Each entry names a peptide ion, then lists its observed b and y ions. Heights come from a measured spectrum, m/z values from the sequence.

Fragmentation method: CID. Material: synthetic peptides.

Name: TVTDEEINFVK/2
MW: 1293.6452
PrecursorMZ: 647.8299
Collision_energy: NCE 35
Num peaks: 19
201.123 10 b2
246.181 3 y2
302.171 3 b3
393.250 6 y3
417.198 2 b4
507.293 18 y4
546.241 3 b5
547.772 29 y9^2+
597.306 2 y10^2+
620.377 10 y5
675.283 3 b6
749.419 12 y6
788.367 5 b7
878.462 11 y7
902.410 3 b8
993.489 14 y8
1049.479 4 b9
1094.536 100 y9
1148.547 7 b10

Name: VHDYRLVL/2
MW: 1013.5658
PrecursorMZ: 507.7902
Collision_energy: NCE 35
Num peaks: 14
231.170 1 y2
237.135 42 b2
336.167 2 b5^2+
352.162 13 b3
392.709 20 b6^2+
442.243 100 b7^2+
458.256 94 y7^2+
500.355 4 y4
663.419 20 y5
671.326 2 b5
778.446 88 y6
784.410 5 b6
883.478 4 b7
915.505 1 y7

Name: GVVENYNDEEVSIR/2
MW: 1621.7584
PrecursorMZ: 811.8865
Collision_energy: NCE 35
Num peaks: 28
256.166 4 b3
288.203 8 y2
375.235 84 y3
385.208 7 b4
474.303 36 y4
481.233 2 y8^2+
499.251 6 b5
562.765 2 y9^2+
603.346 28 y5
619.786 7 y10^2+
662.314 15 b6
684.307 19 y11^2+
732.389 21 y6
733.842 37 y12^2+
776.357 5 b7
783.376 1 y13^2+
847.416 37 y7
891.384 7 b8
961.458 100 y8
1020.427 7 b9
1124.522 52 y9
1149.469 13 b10
1238.565 56 y10
1248.538 40 b11
1335.570 4 b12
1367.607 25 y11
1448.654 7 b13
1466.676 2 y12

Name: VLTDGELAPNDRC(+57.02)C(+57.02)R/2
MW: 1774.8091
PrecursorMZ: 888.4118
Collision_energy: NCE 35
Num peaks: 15
489.206 2 y7^2+
495.180 5 y3
524.724 2 y8^2+
581.266 13 y9^2+
615.298 1 b6
651.281 11 y4
674.298 100 y11^2+
728.383 2 b7
731.812 3 y12^2+
782.336 3 y13^2+
799.420 4 b8
838.878 1 y14^2+
880.351 11 y6
977.404 2 y7
1125.542 3 b11

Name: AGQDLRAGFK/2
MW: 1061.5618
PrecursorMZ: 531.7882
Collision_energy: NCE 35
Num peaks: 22
257.124 9 b3
294.181 10 y2
346.216 13 y6^2+
351.203 12 y3
356.690 2 b7^2+
372.151 34 b4
385.201 3 b8^2+
403.730 8 y7^2+
422.240 36 y4
458.735 67 b9^2+
467.759 50 y8^2+
485.235 5 b5
496.270 100 y9^2+
578.341 29 y5
641.337 32 b6
691.425 87 y6
712.374 13 b7
769.395 29 b8
806.452 53 y7
916.464 83 b9
934.510 22 y8
991.532 1 y9

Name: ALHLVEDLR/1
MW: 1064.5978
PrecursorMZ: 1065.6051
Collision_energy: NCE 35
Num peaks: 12
322.187 19 b3
403.230 15 y3
435.271 28 b4
532.273 4 y4
534.340 47 b5
631.341 5 y5
663.382 28 b6
744.425 13 y6
778.409 100 b7
881.484 23 y7
891.493 93 b8
994.568 1 y8

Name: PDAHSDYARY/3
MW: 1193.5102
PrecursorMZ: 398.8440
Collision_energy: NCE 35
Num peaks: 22
182.081 16 y1
211.095 54 b4^2+
213.087 11 b2
254.611 20 b5^2+
284.124 3 b3
286.645 9 y4^2+
312.125 82 b6^2+
338.182 72 y2
344.158 12 y5^2+
387.674 22 y6^2+
409.219 45 y3
421.183 43 b4
429.175 3 b8^2+
456.204 25 y7^2+
491.723 49 y8^2+
507.225 16 b9^2+
508.215 6 b5
549.236 100 y9^2+
572.283 90 y4
623.242 8 b6
687.310 22 y5
774.342 23 y6

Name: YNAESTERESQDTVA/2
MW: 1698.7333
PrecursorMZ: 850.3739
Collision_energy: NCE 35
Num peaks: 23
278.114 1 b2
478.193 2 b4
620.289 1 y6
648.279 2 b11^2+
666.273 5 b6
705.792 8 b12^2+
711.821 1 y13^2+
749.331 2 y7
756.316 42 b13^2+
795.316 1 b7
805.850 100 b14^2+
905.432 3 y8
951.417 3 b8
1034.475 1 y9
1080.459 5 b9
1135.523 1 y10
1167.491 4 b10
1222.555 3 y11
1295.550 7 b11
1351.597 1 y12
1410.577 3 b12
1422.634 1 y13
1511.625 2 b13

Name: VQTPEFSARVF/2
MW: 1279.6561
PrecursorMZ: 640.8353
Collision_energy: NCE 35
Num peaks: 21
228.134 16 b2
265.155 3 y2
329.182 25 b3
421.256 6 y3
476.748 8 y8^2+
492.293 6 y4
508.762 4 b9^2+
527.272 26 y9^2+
555.277 3 b5
558.296 23 b10^2+
579.325 9 y5
591.301 3 y10^2+
702.346 4 b6
726.393 10 y6
789.378 3 b7
855.436 5 y7
860.415 3 b8
952.489 100 y8
1016.516 7 b9
1053.536 60 y9
1115.584 1 b10